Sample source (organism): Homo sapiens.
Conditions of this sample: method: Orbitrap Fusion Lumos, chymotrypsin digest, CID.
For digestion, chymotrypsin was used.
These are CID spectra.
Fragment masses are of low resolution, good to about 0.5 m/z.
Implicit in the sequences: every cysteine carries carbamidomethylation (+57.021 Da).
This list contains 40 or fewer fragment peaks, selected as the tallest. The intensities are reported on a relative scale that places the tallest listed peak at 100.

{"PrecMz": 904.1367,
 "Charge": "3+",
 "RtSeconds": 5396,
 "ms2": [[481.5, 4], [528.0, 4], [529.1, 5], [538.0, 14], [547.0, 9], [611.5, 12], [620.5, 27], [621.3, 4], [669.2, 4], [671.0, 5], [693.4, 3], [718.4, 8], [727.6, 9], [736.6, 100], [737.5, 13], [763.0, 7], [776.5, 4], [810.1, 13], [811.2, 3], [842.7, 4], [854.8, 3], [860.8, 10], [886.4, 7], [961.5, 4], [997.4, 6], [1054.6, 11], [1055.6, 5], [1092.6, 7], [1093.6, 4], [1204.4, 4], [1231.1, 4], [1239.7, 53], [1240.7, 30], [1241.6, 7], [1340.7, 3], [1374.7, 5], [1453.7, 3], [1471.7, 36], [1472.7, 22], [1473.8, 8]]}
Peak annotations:
1092.6  y_9
547.0  y_9^2
810.1  b_13^2
860.8  b_14^2 +T
1340.7  b_11-18
671.0  b_11-18^2
1093.6  y_9 13C
Peptide matches:
1. KTKM[+15.9949]GERQRAREMTEVLPSQRY [30%]
2. KTKMGERQRAREM[+15.9949]TEVLPSQRY [30%]
3. KTHLEMKKMISEVTGGVSDTISYR [15%]